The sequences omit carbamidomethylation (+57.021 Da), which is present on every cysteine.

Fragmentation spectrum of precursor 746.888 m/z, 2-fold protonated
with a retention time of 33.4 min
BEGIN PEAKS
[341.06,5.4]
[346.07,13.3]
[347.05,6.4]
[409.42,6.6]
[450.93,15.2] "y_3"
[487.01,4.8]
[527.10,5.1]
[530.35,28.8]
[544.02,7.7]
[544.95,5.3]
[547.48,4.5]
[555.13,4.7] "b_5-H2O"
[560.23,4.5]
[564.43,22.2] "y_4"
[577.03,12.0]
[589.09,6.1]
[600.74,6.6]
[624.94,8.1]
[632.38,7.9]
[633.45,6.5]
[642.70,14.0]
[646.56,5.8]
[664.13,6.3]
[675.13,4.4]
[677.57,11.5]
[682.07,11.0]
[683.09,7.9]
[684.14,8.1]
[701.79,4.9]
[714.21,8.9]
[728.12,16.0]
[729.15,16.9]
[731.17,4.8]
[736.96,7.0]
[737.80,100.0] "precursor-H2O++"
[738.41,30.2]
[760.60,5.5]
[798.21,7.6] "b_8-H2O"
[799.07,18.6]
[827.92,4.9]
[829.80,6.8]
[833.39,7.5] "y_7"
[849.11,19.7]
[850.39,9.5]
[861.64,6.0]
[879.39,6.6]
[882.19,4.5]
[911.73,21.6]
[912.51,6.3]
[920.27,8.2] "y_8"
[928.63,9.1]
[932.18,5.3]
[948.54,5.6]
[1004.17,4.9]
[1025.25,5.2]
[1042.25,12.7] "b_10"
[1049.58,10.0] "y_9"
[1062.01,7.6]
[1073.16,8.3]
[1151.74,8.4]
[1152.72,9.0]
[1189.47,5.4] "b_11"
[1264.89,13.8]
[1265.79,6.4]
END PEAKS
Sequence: QVSEESGVIIFER
Confidence: secure
Calculated mass: 1491.7569 Da; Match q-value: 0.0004; Protein: Glycosidase (C8U37_104101, A0A2T5INQ6); Residues: 524-536; Observed mass: 1491.761 Da

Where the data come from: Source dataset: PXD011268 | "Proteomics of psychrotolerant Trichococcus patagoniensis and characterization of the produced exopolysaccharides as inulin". The biological source of the sample is Trichococcus patagoniensis. The study examines cold adaptation in the psychrotolerant bacterium Trichococcus patagoniensis, which grows best at 30 °C but can grow below 0 °C and produces exopolysaccharide in the cold. Proteomes of cells grown at 0 °C and 30 °C were compared in quadruplicate cultures. Each sample was split into 4 gel slices, and the exopolysaccharide was characterised. Sample conditions: strain: DSM 18806T; material: cells; treatment: growth at 0 °C; extract: French press lysate, in-gel tryptic digest; fraction: gel slice b. Proteolysis: trypsin. Acquisition details: instrument LTQ Orbitrap, fragmentation CID. Low-resolution MS/MS; allow 0.5 m/z on fragment masses.